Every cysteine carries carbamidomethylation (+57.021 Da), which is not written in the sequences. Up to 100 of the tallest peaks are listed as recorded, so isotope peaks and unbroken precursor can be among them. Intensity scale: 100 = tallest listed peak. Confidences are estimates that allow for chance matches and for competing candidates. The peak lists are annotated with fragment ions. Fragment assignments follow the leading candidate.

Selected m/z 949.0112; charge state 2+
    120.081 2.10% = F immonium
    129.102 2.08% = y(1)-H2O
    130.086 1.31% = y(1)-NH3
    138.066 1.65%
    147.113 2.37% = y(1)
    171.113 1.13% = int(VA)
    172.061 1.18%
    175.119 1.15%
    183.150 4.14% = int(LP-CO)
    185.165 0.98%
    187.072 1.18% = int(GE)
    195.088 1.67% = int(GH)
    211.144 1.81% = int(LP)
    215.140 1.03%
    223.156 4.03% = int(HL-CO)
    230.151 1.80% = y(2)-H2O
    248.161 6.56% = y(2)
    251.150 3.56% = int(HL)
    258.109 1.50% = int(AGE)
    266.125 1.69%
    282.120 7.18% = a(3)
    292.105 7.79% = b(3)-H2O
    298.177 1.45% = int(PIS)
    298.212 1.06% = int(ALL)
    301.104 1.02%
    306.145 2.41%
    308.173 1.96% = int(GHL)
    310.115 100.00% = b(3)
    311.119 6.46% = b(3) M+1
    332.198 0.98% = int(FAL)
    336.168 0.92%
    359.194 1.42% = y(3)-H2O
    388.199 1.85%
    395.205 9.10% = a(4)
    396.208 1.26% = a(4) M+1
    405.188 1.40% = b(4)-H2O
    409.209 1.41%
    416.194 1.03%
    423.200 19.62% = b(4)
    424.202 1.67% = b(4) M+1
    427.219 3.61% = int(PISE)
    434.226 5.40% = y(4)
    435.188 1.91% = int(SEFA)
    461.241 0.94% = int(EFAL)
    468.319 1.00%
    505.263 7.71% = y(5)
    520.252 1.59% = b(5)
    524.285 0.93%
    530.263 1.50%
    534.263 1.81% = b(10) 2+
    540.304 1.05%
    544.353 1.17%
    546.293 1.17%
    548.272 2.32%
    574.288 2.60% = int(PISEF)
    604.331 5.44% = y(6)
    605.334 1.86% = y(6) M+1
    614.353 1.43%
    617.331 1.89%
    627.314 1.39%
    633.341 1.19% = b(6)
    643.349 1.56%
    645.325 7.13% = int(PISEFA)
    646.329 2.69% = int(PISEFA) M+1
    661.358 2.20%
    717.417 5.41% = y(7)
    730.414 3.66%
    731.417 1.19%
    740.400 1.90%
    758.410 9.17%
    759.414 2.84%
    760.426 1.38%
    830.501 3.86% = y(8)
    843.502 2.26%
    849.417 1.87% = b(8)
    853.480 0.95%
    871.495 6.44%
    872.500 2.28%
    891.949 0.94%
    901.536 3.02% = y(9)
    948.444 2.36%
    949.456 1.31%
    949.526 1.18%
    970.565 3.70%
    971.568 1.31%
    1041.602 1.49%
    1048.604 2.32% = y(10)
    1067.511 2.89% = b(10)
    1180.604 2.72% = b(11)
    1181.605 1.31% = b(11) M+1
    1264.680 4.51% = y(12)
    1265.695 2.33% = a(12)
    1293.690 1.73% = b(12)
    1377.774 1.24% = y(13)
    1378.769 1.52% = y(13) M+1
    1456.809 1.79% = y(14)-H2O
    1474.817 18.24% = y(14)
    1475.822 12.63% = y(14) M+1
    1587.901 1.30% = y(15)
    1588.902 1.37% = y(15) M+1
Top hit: DGHLPISEFALLVAGETK
Reliability: confident
PTMs: none | Elemental formula: C86H137N21O27 | Precursor mass error: +4.5 ppm | Bonds covered: 13 of 17 | From protein: Envoplakin (EVPL, Q92817) | Protein's organism: Homo sapiens

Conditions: Species sampled: Homo sapiens. Conditions of this sample: clinical group: histologically normal; time: adult; material: esophagus; extract: basic reversed-phase peptide fractionation; method: basic reversed-phase fractionation, LTQ Orbitrap Elite; fraction: 13. The peptides result from digestion with trypsin. Fragment ions were generated by HCD.